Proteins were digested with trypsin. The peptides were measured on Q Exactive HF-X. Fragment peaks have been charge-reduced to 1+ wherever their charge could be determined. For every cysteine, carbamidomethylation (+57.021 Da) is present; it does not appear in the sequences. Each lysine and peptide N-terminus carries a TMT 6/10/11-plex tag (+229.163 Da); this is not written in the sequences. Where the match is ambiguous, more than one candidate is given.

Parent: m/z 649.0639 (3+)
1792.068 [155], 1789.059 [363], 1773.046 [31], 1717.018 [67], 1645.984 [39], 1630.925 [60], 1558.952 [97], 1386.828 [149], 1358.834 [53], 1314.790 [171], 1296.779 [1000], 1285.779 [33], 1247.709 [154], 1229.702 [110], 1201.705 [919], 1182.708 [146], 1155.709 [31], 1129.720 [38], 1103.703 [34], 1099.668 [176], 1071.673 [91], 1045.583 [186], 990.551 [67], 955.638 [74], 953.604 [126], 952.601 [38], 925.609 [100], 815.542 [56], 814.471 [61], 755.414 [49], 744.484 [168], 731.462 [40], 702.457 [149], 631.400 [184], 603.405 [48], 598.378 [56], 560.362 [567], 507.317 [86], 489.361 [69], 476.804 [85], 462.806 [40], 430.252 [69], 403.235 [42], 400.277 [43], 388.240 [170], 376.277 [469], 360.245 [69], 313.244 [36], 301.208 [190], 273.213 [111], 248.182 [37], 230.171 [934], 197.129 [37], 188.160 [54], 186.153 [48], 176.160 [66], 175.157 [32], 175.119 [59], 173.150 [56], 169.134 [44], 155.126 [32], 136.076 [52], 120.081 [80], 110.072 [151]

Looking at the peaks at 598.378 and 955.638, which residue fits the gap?
The gap amounts to 357.260; the matching residue is lysine (K) with a TMT 6/10/11-plex tag at residue mass 357.258.

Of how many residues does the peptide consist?
The peptide is 12 residues long.

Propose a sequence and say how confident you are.
#1 ASPIKMDLAPSK (0.99)

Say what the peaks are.
y1+ +K 376.277, y3+ +PS 560.362, y4+ +A 631.400, y5+ +L 744.484, y7+ +MD 990.551, b1+ +A 301.208, b2+ +S 388.240, b4+ +PI 598.378, b5+ +K 955.638, b7+ +MD 1201.705, b8+ +L 1314.790, b8-H2O+ 1296.779, a1+ 273.213, a2+ 360.245, int. PIKMD 814.471, whole tag 230.171

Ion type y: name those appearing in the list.
y1, y3, y4, y5 and y7.

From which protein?
Microtubule-associated protein 4 (MAP4, P27816), residues 357 to 368.

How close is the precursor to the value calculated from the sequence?
By calculation the m/z is 649.0635, which means an error of +0.6 ppm.